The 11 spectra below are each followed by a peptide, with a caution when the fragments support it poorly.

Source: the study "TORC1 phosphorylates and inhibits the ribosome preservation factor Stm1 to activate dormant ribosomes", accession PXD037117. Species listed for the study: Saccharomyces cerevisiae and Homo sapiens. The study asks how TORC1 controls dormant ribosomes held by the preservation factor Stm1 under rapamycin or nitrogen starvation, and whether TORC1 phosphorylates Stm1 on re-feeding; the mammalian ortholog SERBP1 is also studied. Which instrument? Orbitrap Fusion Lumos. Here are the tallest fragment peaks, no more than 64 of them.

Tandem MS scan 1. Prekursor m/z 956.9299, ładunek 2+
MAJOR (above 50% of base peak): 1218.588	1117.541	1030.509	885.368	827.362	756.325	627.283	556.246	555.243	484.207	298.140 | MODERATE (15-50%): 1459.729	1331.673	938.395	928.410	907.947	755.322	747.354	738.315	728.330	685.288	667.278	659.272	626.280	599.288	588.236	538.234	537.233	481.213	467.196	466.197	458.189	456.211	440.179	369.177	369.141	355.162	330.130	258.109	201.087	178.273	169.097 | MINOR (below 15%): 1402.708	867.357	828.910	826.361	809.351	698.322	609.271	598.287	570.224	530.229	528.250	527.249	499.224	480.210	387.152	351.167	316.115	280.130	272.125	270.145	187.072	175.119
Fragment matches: no assignments
Suggested sequence: no confident match

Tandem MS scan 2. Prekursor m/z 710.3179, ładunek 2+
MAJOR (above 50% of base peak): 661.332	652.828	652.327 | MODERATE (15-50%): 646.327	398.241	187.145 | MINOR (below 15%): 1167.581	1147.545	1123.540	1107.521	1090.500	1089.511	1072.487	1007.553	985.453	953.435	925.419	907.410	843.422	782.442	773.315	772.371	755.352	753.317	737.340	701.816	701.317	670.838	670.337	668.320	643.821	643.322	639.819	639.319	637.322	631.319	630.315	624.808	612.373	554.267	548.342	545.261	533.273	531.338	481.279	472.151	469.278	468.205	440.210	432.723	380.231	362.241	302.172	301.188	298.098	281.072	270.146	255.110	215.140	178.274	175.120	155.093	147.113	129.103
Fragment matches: 175.120: y1 +R, 531.338: y4 +LSR, 432.723: y7++ +SMD, 215.140: b2 +TL, 302.172: b3 +S, 1107.521: y10-H3PO4, 554.267: y10-H3PO4++, 545.261: b6-H3PO4, 1147.545: b11-H3PO4, 187.145: a2, 661.332: precursor-H3PO4++, 701.317: precursor-H2O++, 701.816: precursor-H2O++ iso1
Suggested sequence: TLSSS(+79.97)SMDLSRR (possible); or TLSS(+79.97)SSMDLSRR (possible); or TLSSSS(+79.97)MDLSRR (unlikely)

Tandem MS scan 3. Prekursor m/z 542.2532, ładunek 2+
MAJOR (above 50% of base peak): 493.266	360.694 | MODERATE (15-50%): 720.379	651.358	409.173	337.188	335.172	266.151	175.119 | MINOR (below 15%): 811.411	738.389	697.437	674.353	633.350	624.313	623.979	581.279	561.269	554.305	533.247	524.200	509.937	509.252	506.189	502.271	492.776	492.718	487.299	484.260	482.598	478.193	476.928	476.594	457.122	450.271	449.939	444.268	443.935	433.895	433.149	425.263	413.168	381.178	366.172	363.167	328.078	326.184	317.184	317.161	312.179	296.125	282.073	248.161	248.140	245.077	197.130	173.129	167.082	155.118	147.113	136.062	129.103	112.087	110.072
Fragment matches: no assignments
Suggested sequence: unidentified

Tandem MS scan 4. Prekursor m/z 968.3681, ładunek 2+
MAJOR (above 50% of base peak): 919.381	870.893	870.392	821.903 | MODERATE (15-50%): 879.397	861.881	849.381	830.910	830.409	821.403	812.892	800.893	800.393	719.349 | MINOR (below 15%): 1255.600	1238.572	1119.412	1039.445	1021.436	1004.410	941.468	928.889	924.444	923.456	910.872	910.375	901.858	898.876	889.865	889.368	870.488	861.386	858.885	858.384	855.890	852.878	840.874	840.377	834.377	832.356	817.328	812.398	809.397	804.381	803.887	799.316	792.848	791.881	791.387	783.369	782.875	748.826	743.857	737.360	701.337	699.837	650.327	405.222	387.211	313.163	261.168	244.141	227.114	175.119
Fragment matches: no assignments
Suggested sequence: unassigned

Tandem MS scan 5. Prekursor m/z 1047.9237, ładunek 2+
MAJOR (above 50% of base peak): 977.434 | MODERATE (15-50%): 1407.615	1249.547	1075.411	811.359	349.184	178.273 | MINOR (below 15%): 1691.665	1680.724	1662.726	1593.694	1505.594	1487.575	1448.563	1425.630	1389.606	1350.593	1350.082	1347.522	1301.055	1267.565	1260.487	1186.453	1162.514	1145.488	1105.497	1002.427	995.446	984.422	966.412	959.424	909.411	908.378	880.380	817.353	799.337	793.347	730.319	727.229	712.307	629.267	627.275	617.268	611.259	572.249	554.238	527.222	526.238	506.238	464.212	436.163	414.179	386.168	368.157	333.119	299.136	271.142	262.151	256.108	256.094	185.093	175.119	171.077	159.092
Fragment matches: 175.119: y1 +R, 262.151: y2 +S, 349.184: y3 +S, 464.212: y4 +D, 627.275: y5 +Y, 811.359: y7 +PS, 1075.411: y9 +PS(+79.97), 1260.487: y11 +GQ, 1347.522: y12 +S, 1448.563: y13 +T, 1505.594: y14 +G, 1691.665: y15 +W, 793.347: y7-H2O, 880.380: y8-H3PO4, 977.434: y9-H3PO4, 1105.497: y10-H3PO4, 1186.453: y10-NH3, 1162.514: y11-H3PO4, 1249.547: y12-H3PO4, 1350.593: y13-H3PO4, 1407.615: y14-H3PO4, 1487.575: y14-H2O, 1593.694: y15-H3PO4, 1680.724: y16-H3PO4, 299.136: b4-H2O, 386.168: b5-H2O, 572.249: b6-H2O, 629.267: b7-H2O, 730.319: b8-H2O, 817.353: b9-H2O, 1002.427: b11-H2O, 185.093: int(PS), 727.229: int(PS(+79.97)PSYD), 159.092: immonium W
Suggested sequence: GGTTSWGTSGQPS(+79.97)PSYDSSR (confident)
Chemical formula: C83H124N25O37P
Precursor mass error: +0.0 ppm
Matched intensity: 77%
Cleavages seen: 12 of 19

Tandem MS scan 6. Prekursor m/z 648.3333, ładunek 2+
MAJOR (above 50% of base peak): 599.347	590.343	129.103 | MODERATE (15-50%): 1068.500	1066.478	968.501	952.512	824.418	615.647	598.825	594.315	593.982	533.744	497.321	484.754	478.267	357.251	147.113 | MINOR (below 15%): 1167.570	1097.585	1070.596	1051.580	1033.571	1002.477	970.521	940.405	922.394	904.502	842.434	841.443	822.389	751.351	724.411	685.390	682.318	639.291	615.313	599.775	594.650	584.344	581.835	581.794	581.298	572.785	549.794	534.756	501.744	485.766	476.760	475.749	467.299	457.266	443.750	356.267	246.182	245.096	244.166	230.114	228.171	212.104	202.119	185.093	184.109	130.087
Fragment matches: 147.113: y1 +K, 357.251: y3 +PL, 682.318: y6 +ASS(+79.97), 940.405: y8 +EE, 1068.500: y9 +K, 534.756: y9++, 1167.570: y10 +V, 228.171: b2 +KV, 356.267: b3 +K, 685.390: b6 +EEA, 129.103: y1-H2O, 130.087: y1-NH3, 584.344: y6-H3PO4, 842.434: y8-H3PO4, 970.521: y9-H3PO4, 485.766: y9-H3PO4++, 467.299: b4-H2O, 841.443: b8-H3PO4, 922.394: b8-NH3, 1051.580: b10-H3PO4, 599.347: precursor-H3PO4++
Suggested sequence: KVKEEASS(+79.97)PLK (probable); or KVKEEAS(+79.97)SPLK (unlikely)
Chemical formula: C53H95N14O21P
Precursor mass error: -1.0 ppm
Matched intensity: 38%
Cleavages seen: 7 of 10

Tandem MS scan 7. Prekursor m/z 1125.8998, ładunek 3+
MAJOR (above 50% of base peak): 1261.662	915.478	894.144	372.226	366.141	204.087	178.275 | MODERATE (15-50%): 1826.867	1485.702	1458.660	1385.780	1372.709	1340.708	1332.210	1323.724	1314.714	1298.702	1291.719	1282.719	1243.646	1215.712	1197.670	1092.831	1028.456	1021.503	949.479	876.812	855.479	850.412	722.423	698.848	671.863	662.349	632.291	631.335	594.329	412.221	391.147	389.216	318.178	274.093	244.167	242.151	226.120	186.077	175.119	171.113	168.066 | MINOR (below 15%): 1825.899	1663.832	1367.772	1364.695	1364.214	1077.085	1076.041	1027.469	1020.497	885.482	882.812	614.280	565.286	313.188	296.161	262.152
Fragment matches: no assignments
Suggested sequence: none found

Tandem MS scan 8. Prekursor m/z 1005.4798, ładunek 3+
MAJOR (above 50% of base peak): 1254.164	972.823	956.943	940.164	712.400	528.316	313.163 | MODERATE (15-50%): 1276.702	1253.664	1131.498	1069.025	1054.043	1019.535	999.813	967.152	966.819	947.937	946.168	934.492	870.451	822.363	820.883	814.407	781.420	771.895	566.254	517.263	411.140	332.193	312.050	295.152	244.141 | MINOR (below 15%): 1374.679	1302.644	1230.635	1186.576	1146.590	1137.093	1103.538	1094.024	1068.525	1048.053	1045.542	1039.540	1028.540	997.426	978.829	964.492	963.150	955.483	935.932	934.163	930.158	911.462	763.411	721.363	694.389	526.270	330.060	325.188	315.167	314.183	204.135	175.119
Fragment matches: no assignments
Suggested sequence: unidentified

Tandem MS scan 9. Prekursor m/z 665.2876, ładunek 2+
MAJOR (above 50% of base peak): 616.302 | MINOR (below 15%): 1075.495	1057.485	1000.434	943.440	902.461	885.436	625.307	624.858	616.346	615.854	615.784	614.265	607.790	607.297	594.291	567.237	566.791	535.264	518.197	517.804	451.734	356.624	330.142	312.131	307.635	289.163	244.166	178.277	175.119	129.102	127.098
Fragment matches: no assignments
Suggested sequence: no reliable match

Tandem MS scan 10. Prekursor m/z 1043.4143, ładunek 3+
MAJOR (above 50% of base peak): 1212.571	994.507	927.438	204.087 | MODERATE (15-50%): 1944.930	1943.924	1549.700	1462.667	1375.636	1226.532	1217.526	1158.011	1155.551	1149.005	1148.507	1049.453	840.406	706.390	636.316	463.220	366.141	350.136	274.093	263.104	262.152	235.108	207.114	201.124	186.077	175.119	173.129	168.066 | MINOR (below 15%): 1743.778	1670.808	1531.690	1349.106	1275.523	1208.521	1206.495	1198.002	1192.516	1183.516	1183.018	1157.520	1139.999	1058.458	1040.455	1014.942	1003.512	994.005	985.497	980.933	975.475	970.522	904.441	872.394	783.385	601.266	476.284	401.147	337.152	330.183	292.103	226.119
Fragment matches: 175.119: y1 +R, 262.152: y2 +S, 476.284: y4 +TI, 636.316: y5 +C(+57.02), 783.385: y6 +F, 840.406: y7 +G, 927.438: y8 +S, 1155.551: y10 +LD, 1212.571: y11 +G, 1375.636: y12 +Y, 1462.667: y13 +S, 1549.700: y14 +S, 1743.778: y16 +GH, 872.394: y16++, 1206.495: y22++, 201.124: b2 +LS, 463.220: b4 +FD, 1531.690: y14-H2O, 1014.942: y19-H3PO4++, 1058.458: y20-H3PO4++, 1157.520: y22-H3PO4++, 330.183: b3-H2O, 173.129: a2, 207.114: int(SF-CO), 235.108: int(SF), 263.104: int(FD), 350.136: int(SFD), 1158.011: y22-H3PO4++ iso1
Suggested sequence: LSFDSS(+79.97)PTSS(+79.97)TDGHSSYGLDSGFC(+57.02)TISR (likely); or LSFDSS(+79.97)PTSST(+79.97)DGHSSYGLDSGFC(+57.02)TISR (unlikely); or LSFDS(+79.97)SPTSS(+79.97)TDGHSSYGLDSGFC(+57.02)TISR (unlikely); or LSFDSS(+79.97)PTS(+79.97)STDGHSSYGLDSGFC(+57.02)TISR (unlikely)

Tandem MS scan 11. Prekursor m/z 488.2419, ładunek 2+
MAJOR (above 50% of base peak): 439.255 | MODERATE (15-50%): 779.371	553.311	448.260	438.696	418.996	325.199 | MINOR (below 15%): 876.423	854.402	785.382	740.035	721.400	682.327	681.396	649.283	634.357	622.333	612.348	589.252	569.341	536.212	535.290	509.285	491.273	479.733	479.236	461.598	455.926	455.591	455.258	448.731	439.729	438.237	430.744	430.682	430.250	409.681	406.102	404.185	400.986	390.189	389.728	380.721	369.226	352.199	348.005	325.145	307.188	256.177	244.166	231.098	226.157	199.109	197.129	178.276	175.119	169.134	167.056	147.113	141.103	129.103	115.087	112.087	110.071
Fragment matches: 175.119: y1 +R, 369.226: y3 +PP, 553.311: y5 +PS, 256.177: b2 +RV, 352.199: y3-NH3, 438.237: y4-H2O, 535.290: y5-H2O, 622.333: y6-H3PO4, 721.400: y7-H3PO4, 325.199: b3-H3PO4, 509.285: b5-H3PO4, 589.252: b5-H2O, 439.255: precursor-H3PO4++, 479.236: precursor-H2O++, 479.733: precursor-NH3++, 112.087: immonium R-NH3
Suggested sequence: RVS(+79.97)PSPPR (confident)
Chemical formula: C38H67N14O14P
Precursor mass error: -0.6 ppm
Matched intensity: 42%
Cleavages seen: 4 of 7